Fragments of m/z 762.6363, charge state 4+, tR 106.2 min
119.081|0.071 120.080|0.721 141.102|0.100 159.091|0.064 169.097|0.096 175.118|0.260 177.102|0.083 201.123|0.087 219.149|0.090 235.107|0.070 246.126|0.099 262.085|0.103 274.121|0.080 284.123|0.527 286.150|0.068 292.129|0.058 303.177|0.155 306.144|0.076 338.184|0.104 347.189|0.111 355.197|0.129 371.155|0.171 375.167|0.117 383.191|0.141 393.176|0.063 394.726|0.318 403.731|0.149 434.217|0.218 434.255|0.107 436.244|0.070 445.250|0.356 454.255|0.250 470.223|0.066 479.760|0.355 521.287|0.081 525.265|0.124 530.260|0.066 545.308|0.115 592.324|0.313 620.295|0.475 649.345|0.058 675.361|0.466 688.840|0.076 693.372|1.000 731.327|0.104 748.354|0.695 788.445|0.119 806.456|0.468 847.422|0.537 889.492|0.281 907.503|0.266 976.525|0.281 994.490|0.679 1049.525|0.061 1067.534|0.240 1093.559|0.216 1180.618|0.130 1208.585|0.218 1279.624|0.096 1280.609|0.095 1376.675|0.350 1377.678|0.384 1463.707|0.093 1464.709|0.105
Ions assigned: 693.372 b4 | 120.080 imm. F | 748.354 y5 | 994.490 y7 | 847.422 y6 | 284.123 internal-PAD | 620.295 y4 | 806.456 b5 | 675.361 b4-H2O | 1377.678 y11+i | 1376.675 y11 | 592.324 b3 | 889.492 b6-H2O | 907.503 b6 | 175.118 y1 | 1067.534 b7 | 1208.585 y9 | 434.217 y3 | 1093.559 y8 | 371.155 internal-SPAD | 303.177 y2 | 383.191 internal-PADV | 1180.618 b8 | 788.445 b5-H2O | 375.167 internal-ITC[+57.0215] | 434.255 b1 | 1464.709 y12+i | 731.327 y5-NH3 | 262.085 internal-TC[+57.0215] | 141.102 internal-PA-CO | 246.126 internal-C[+57.0215]L-CO | 169.097 internal-PA | 1279.624 y10 | 1463.707 y12 | 201.123 internal-VT | 521.287 b2 | 274.121 internal-C[+57.0215]L | 306.144 internal-TGF | 688.840 y11(2+) | 235.107 internal-FS | 286.150 y2-NH3 | 530.260 internal-PADVF | 159.091 imm. W | 393.176 internal-TGFS | 1049.525 b7-H2O | 292.129 internal-GFS
Candidate sequences:
  [+304.2071]-ESATITC[+57.0215]LVTGFSPADVFVQWMQR (confidence 0.99)
Modified residues: a TMTpro tag on the N-terminus and carbamidomethylation on C7
Precursor error: -1.8 ppm
Intensity explained: 79%
Cleavages seen: 20 of 23
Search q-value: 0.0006

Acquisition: The material is from Homo sapiens. Digestion protease: trypsin. MS2 spectra: HCD, acquired on Orbitrap Exploris 480.